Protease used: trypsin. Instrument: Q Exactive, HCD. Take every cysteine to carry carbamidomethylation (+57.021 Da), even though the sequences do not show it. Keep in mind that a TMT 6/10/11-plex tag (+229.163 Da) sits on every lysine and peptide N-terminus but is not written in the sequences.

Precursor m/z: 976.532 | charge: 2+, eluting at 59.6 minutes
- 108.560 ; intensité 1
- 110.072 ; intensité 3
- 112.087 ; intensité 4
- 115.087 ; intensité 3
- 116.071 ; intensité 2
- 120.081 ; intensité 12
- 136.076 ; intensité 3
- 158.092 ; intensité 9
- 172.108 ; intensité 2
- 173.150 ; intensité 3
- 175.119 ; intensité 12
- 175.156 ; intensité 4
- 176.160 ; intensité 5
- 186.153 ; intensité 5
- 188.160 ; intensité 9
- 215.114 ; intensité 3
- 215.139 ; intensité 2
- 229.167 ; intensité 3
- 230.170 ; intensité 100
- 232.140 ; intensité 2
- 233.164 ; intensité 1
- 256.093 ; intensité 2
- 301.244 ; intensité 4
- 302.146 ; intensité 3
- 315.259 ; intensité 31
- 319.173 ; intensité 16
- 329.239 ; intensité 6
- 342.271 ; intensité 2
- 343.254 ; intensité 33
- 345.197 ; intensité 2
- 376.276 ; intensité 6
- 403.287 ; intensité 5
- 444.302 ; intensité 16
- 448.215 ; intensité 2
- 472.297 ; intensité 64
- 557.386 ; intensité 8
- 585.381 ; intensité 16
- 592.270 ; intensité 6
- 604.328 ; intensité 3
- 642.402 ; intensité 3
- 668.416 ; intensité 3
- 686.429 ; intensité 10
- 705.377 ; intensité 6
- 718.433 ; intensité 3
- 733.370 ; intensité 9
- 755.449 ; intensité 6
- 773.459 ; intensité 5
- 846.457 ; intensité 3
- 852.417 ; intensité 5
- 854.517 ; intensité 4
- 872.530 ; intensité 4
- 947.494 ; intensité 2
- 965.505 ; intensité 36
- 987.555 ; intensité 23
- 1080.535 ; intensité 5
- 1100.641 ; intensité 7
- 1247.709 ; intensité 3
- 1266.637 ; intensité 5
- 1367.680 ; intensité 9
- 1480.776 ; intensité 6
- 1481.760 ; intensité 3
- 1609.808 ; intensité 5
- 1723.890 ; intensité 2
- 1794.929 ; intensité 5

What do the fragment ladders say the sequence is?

For the precursor at m/z 976.532 in charge state 2+, the neutral mass is 1951.049 Da.

Starting from water plus a proton (19.018), the y series reads from the C-terminus:
y1 175.119: +156.101 = R
y2 232.140: +57.021 = G
y3 319.173: +87.033 = S
y4 448.215: +129.042 = E
y6 592.270: +144.055 = a gap (could be G + S, in either order)
y8 852.417: +260.147 = a gap (could be F + L/I, in either order)
y9 965.505: +113.088 = L/I
y10 1080.535: +115.030 = D
y12 1266.637: +186.102 = a gap (could be S + V, in either order)
y13 1367.680: +101.043 = T
y14 1480.776: +113.096 = L/I
y15 1609.808: +129.032 = E
Delta (MH+ - last y): 342.25 = L/I with the terminal +229.16

b ions read from the N-terminal end; the starting point is a proton (1.007):
b1 343.254: +342.247 = L/I with the terminal +229.16
b2 472.297: +129.043 = E
b3 585.381: +113.084 = L/I
b4 686.429: +101.048 = T
b5 773.459: +87.030 = S
b6 872.530: +99.071 = V
b7 987.555: +115.025 = D
b8 1100.641: +113.086 = L/I
b9 1247.709: +147.068 = F

Between the cleavages of b 1247.709 and y 592.270, by the precursor mass: 113.09 = L/I

The steps fix LELTSVDLFL[144.055]ESGR, where a mass stands for residues that they leave open. Mass does not tell L from I, so L stands for either.

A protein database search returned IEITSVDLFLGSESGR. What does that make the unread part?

Gap 144.055 -> GS (144.053)
Peptide mass: 1951.047 Da (calculated).

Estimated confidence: 0.99
Peaks accounted for: 175.119 -> y1 | 232.140 -> y2 | 319.173 -> y3 | 448.215 -> y4 | 592.270 -> y6 | 852.417 -> y8 | 965.505 -> y9 | 1080.535 -> y10 | 1266.637 -> y12 | 1367.680 -> y13 | 1480.776 -> y14 | 1609.808 -> y15 | 343.254 -> b1 | 472.297 -> b2 | 585.381 -> b3 | 686.429 -> b4 | 773.459 -> b5 | 872.530 -> b6 | 987.555 -> b7 | 1100.641 -> b8 | 1247.709 -> b9 | 158.092 -> y1-NH3 | 215.114 -> y2-NH3 | 302.146 -> y3-NH3 | 947.494 -> y9-H2O | 668.416 -> b4-H2O | 755.449 -> b5-H2O | 854.517 -> b6-H2O | 315.259 -> a1 | 444.302 -> a2 | 557.386 -> a3 | 215.139 -> internal-IT | 112.087 -> R-NH3 immonium | 120.081 -> F immonium | 230.170 -> tag ion